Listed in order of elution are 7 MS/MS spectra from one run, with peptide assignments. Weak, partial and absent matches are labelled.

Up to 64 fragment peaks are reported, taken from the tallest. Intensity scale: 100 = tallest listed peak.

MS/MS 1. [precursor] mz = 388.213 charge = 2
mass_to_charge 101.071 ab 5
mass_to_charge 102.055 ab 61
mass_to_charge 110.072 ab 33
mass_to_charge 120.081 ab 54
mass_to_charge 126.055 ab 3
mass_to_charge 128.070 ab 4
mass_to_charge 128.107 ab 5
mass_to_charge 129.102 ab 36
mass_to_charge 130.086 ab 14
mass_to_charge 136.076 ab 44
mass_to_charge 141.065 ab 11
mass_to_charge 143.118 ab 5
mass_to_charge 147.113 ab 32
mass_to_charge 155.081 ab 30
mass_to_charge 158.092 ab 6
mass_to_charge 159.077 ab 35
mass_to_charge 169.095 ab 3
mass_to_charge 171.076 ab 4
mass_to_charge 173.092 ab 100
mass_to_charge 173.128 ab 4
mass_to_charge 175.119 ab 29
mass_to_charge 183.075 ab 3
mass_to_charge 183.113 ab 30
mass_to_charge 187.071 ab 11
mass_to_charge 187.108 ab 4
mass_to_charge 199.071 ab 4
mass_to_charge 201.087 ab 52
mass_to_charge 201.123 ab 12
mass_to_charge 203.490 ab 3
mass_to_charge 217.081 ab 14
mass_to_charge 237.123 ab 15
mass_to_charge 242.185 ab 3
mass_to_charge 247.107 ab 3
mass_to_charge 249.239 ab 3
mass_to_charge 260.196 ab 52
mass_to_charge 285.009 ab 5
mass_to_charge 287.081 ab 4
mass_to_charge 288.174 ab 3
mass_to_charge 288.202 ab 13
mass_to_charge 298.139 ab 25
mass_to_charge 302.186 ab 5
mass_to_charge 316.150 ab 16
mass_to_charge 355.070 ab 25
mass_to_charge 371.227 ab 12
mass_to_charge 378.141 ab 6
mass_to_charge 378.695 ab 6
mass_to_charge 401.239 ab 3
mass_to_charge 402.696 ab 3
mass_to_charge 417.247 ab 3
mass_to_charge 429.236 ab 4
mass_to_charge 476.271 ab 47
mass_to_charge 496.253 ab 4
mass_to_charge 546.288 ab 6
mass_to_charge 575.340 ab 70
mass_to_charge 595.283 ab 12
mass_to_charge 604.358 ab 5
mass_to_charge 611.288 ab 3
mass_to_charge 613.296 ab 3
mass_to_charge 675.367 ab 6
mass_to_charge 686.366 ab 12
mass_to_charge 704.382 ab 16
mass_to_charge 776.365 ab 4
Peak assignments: 147.11 (y(1)), 260.20 (y(2)), 476.27 (y(4)), 575.34 (y(5)), 288.17 (y(5)^2), 704.38 (y(6)), 201.09 (b(2)), 129.10 (y(1)-18), 130.09 (y(1)-17), 242.19 (y(2)-18), 371.23 (y(3)-18), 686.37 (y(6)-18), 183.08 (b(2)-18), 173.09 (a(2)), 298.14 (EVS-18 internal), 316.15 (EVS internal), 429.24 (VSEL internal), 102.06 (Imm-E)
ID: AEVSELK
Chance of being right: 85%

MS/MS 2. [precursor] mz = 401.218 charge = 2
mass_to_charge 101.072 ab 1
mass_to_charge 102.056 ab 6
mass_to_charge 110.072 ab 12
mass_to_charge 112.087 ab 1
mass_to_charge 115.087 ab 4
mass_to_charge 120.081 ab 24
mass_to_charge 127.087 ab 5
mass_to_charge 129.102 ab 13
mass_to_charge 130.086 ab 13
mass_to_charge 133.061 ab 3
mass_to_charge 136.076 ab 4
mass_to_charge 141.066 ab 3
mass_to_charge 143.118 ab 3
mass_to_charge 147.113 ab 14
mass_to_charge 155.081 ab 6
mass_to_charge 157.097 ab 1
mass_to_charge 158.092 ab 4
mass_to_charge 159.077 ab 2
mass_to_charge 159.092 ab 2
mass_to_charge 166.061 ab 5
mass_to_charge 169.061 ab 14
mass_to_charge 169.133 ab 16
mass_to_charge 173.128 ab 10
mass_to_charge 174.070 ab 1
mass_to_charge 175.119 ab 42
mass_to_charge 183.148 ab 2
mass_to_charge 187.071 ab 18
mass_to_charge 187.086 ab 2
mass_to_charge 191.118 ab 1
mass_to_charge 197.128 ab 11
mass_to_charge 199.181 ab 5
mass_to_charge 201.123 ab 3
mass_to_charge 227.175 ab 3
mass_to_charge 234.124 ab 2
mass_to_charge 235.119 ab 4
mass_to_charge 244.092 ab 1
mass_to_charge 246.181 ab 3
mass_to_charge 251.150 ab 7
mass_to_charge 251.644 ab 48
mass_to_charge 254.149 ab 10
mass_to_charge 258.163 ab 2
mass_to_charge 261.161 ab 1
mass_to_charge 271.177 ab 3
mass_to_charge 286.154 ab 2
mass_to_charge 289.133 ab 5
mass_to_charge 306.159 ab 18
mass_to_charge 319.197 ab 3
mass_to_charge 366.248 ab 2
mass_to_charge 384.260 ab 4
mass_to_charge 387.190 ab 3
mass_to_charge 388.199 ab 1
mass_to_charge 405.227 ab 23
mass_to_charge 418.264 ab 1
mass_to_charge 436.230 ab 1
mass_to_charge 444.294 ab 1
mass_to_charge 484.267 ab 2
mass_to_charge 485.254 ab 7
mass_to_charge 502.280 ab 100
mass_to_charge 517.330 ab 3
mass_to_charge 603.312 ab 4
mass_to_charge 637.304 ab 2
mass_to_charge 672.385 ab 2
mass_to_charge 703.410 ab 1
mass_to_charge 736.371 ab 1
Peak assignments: nothing assigned
ID: no reliable match

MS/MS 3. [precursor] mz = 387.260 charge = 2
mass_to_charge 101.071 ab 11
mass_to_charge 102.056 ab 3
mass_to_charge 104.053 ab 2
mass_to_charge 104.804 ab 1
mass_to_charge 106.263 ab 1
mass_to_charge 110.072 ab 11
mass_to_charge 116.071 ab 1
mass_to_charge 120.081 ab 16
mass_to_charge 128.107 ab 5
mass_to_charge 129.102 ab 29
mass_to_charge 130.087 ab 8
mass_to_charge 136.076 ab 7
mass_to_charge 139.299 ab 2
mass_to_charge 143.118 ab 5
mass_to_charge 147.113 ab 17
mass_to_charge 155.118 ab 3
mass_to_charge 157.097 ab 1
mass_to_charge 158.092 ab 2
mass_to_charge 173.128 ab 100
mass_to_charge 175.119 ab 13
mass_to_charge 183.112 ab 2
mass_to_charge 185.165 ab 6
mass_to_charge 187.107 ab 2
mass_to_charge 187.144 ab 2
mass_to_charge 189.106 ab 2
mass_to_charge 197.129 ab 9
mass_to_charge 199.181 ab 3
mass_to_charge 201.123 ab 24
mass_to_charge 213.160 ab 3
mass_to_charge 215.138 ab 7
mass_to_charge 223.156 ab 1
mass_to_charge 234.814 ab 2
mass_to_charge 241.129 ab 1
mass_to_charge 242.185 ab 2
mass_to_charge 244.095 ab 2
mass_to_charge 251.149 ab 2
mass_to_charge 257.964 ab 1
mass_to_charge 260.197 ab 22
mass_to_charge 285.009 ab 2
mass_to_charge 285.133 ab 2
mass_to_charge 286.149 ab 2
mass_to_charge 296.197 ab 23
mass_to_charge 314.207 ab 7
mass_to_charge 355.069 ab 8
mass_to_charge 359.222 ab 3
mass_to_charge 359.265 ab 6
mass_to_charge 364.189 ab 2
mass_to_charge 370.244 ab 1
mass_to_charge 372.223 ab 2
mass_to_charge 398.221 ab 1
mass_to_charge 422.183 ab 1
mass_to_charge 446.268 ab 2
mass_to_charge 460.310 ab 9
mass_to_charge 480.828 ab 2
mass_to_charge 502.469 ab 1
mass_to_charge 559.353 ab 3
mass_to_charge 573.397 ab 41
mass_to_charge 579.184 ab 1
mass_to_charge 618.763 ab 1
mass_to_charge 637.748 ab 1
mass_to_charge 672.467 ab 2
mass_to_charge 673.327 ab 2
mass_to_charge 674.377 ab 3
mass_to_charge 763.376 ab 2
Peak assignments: 147.11 (y(1)), 260.20 (y(2)), 359.27 (y(3)), 460.31 (y(4)), 573.40 (y(5)), 672.47 (y(6)), 201.12 (b(2)), 314.21 (b(3)), 129.10 (y(1)-18), 130.09 (y(1)-17), 242.19 (y(2)-18), 183.11 (b(2)-18), 296.20 (b(3)-18), 173.13 (a(2)), 185.17 (VL-28 internal), 187.14 (LT-28 internal), 197.13 (LT-18 internal), 213.16 (VL internal), 215.14 (LT internal)
ID: TVLTVIK
Chance of being right: 99%
Organism: Homo sapiens

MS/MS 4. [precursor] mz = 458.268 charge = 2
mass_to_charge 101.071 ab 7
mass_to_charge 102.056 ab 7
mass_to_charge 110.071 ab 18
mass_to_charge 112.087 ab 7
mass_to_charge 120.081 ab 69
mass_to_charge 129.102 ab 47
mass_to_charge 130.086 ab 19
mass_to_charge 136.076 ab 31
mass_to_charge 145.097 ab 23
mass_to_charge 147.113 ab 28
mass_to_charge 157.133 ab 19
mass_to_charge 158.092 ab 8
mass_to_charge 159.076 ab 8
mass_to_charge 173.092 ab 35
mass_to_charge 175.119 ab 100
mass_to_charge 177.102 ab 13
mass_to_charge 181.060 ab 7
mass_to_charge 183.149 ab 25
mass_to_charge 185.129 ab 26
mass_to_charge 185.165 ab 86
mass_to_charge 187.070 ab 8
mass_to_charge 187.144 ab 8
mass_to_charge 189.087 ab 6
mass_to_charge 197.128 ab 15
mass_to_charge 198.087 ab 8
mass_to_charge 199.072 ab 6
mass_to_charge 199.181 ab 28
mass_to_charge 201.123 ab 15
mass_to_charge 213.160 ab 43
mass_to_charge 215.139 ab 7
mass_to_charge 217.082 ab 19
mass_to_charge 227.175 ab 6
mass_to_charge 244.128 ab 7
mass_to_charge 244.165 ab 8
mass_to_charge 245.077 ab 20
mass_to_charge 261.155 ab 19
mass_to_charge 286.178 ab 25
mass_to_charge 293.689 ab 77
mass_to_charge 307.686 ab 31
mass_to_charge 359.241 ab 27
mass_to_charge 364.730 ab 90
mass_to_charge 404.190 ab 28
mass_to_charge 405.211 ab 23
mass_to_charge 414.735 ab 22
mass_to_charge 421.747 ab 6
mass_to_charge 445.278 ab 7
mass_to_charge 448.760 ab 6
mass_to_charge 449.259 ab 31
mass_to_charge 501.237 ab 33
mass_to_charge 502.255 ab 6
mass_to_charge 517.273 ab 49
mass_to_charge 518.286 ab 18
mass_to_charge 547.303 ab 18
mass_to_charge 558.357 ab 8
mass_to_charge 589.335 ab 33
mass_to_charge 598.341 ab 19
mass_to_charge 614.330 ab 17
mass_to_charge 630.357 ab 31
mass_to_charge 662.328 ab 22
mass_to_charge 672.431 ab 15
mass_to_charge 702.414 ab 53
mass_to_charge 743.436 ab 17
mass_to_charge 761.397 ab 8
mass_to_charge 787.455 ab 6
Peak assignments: 175.12 (y(1)), 404.19 (y(4)), 517.27 (y(5)), 630.36 (y(6)), 743.44 (y(7)), 173.09 (b(2)), 286.18 (b(3)), 158.09 (y(1)-17), 145.10 (a(2)), 449.26 (precursor-18^2), 112.09 (Imm-R-17)
ID: TALILGGDR
Chance of being right: 80%

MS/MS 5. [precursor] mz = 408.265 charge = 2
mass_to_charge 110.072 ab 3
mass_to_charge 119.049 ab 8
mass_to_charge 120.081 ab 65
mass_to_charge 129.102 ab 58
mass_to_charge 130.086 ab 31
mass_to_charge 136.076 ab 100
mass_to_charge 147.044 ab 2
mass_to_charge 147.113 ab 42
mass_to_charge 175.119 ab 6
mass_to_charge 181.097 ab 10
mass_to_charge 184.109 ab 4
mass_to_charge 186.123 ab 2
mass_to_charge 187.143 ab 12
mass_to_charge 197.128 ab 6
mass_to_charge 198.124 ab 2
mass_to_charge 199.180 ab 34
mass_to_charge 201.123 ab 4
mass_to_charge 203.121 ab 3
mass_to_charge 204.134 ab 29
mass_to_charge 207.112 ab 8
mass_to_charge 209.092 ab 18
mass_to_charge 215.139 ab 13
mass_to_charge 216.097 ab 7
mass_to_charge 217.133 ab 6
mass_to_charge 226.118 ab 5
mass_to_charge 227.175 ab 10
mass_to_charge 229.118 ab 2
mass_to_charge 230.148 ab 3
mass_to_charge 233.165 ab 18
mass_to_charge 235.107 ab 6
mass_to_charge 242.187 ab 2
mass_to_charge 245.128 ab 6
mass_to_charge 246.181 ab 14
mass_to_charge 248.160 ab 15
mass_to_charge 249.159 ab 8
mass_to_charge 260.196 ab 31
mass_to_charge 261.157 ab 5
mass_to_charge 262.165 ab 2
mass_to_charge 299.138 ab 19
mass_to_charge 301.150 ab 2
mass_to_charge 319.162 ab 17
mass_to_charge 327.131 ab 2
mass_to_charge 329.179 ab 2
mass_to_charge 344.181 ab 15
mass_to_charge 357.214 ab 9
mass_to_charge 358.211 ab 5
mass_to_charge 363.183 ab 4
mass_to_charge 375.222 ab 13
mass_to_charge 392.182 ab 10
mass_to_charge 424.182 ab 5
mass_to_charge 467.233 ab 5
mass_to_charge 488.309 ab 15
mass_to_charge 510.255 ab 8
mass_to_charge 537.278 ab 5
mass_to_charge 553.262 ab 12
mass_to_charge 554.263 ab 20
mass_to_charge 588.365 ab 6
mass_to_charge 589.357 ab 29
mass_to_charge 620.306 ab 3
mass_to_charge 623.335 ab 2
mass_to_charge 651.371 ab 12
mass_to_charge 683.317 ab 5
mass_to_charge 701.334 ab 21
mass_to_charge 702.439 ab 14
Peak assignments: 147.11 (y(1)), 246.18 (y(2)), 375.22 (y(3)), 488.31 (y(4)), 589.36 (y(5)), 702.44 (y(6)), 227.18 (b(2)), 129.10 (y(1)-18), 130.09 (y(1)-17), 357.21 (y(3)-18), 199.18 (a(2)), 344.18 (TIE internal)
ID: ILTIEVK
Chance of being right: 98%
Organism: Homo sapiens

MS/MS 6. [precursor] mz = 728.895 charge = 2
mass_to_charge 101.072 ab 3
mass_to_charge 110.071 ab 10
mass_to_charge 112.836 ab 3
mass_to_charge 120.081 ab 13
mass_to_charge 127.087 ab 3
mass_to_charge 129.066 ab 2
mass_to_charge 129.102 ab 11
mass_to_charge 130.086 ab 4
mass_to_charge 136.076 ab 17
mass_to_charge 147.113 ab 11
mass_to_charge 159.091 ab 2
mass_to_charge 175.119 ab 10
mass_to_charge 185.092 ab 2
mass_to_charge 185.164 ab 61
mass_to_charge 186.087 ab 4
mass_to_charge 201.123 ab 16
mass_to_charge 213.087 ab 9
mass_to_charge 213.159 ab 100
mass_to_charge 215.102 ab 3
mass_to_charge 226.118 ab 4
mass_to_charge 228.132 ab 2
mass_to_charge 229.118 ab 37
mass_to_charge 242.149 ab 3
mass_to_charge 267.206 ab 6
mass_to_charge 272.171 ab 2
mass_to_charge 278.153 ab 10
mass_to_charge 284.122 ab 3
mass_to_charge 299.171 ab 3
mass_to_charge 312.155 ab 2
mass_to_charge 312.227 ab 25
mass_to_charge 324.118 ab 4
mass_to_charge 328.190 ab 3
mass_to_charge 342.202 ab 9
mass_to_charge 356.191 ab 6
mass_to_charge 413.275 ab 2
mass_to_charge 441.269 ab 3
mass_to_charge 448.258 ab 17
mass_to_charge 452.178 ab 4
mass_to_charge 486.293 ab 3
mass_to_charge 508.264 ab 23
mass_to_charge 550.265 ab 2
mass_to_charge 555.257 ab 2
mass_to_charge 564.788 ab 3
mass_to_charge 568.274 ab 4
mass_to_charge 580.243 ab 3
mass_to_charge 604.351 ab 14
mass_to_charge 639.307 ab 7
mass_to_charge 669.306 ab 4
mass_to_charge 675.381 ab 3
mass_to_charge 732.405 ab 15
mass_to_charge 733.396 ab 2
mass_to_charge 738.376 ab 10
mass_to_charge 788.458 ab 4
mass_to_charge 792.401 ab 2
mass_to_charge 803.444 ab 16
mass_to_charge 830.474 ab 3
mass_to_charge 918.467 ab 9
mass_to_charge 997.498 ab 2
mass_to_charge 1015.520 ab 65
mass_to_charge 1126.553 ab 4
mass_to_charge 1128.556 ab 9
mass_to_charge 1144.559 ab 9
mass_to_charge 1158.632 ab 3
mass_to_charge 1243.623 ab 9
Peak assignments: nothing assigned
ID: unidentified

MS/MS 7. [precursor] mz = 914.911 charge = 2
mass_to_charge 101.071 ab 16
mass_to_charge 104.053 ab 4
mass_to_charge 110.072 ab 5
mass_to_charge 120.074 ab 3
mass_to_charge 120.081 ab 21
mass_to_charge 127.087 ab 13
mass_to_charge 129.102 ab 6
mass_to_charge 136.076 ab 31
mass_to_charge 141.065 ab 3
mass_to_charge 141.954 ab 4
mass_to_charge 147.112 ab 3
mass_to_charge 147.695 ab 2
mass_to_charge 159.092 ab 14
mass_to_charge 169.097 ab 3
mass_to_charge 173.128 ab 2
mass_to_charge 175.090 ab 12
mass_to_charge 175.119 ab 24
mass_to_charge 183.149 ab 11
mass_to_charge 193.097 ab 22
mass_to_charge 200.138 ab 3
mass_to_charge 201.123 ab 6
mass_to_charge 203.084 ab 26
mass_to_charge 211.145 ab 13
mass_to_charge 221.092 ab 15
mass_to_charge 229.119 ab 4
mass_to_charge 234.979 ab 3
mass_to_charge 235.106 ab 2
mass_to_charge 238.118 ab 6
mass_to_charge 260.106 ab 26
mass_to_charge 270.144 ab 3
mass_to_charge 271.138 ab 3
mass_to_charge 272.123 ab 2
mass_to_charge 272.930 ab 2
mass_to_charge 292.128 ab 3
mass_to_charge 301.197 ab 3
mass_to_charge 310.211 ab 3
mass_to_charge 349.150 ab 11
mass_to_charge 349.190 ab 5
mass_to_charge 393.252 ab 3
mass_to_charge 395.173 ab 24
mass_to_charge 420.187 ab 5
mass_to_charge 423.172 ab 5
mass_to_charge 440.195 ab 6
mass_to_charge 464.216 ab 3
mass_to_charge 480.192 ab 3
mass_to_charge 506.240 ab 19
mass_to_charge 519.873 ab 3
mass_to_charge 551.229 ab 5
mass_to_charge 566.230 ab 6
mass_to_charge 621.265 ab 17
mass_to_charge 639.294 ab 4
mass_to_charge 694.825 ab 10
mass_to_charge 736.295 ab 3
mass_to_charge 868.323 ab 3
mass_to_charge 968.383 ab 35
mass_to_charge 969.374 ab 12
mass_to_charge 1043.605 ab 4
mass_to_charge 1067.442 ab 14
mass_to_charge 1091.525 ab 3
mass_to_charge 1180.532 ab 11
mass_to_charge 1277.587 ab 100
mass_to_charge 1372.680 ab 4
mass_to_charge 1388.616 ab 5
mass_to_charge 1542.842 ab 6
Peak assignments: nothing assigned
ID: no reliable match

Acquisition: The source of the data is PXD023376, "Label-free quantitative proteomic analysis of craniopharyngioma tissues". Sample: Homo sapiens. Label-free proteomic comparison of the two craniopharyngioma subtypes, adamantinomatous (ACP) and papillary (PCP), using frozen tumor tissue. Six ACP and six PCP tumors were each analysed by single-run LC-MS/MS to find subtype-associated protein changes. Recorded for this sample: material: tumor tissue; clinical group: papillary craniopharyngioma. Digestion protease: trypsin. The spectra come from Q Exactive Plus, and fragmentation was by HCD.